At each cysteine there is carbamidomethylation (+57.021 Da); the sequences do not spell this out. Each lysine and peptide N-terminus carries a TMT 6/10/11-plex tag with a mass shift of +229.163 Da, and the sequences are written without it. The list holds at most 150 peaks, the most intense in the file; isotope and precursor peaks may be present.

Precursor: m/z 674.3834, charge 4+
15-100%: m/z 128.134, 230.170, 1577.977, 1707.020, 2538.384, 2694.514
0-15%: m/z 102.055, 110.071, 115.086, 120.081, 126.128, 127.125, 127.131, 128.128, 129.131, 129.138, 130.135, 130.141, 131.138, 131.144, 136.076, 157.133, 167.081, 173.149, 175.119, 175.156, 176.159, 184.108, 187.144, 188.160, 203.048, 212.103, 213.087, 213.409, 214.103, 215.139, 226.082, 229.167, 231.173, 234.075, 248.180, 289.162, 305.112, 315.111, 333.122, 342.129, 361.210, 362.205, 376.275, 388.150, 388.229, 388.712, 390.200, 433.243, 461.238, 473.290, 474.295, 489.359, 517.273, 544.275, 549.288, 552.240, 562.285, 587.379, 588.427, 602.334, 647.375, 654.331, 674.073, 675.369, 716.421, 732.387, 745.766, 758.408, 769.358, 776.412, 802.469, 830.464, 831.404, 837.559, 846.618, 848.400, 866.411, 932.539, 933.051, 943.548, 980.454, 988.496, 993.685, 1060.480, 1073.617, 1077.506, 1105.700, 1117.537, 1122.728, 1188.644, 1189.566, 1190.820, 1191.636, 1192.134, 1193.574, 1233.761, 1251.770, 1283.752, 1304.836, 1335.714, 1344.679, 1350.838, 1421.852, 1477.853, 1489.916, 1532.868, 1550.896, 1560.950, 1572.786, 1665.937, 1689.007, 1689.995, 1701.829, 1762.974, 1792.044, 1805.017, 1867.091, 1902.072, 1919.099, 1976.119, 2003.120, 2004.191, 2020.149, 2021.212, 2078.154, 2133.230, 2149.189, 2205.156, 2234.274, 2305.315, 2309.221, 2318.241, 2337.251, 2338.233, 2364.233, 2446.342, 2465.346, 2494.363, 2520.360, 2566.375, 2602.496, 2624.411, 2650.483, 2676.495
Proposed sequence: CATITPDEARVEEFKLK
Est. probability: 0.99
Modifications: only the fixed ones
Chemical formula: C111[13C]12H203N26[15N]3O35S
Monoisotopic mass: 2693.5031 Da
Precursor error: +0.5 ppm
Bond coverage: 14 of 16
Protein match: Isocitrate dehydrogenase [NADP], mitochondrial (IDH2, P48735)
Protein's organism: Homo sapiens
Stretches of unproven order: P6-D7, A9-R10
Fragment assignments: 2694.514 [precursor]; 128.134 [reporter]; 1707.020 [y10]; 230.170 [tag ion]; 1577.977 [y9]; 129.138 [reporter]; 130.141 [reporter]; 127.131 [reporter]; 127.125 [reporter]; 1919.099 [y12]; 126.128 [reporter]; 128.128 [reporter]; 131.144 [reporter]; 562.285 [b3]; 376.275 [y1]; 131.138 [reporter]; 2305.315 [y16]; 130.135 [reporter]; 390.200 [b1]; 988.496 [b7]; 776.412 [b5]; 1350.838 [y7]; 2020.149 [y13]; 1251.770 [y6]; 993.685 [y4]; 489.359 [y2]; 461.238 [b2]; 1902.072 [y12-NH3]; 1122.728 [y5]; 1117.537 [b8]; 362.205 [a1]; 120.081 [immonium F]; 846.618 [y3]; 2234.274 [y15]; 2133.230 [y14]; 1489.916 [y8-NH3]; 1701.829 [b13]; 1344.679 [b10]; 1689.007 [y10-H2O]; 544.275 [b3-H2O]; 342.129 [PDE internal]; 102.055 [immonium E]; 433.243 [a2]; 231.173 [tag ion isotope]; 1560.950 [y9-NH3]; 1572.786 [b12]; 129.131 [reporter]; 1805.017 [y11-NH3]; 758.408 [b5-H2O]; 2003.120 [y13-NH3]; 1105.700 [y5-NH3]; 1233.761 [y6-H2O]

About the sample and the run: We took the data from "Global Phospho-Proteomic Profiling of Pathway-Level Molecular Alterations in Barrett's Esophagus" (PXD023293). The sample originates from Homo sapiens. Experimental condition: material: esophageal biopsy; multiplexed: Barrett's esophagus, paired adjacent normal and non-Barrett's control biopsies. Protein digestion was performed with trypsin. The instrument in this experiment was Q Exactive HF-X. Multiply charged fragments may be listed at their singly charged m/z, since the data were charge-deconvoluted.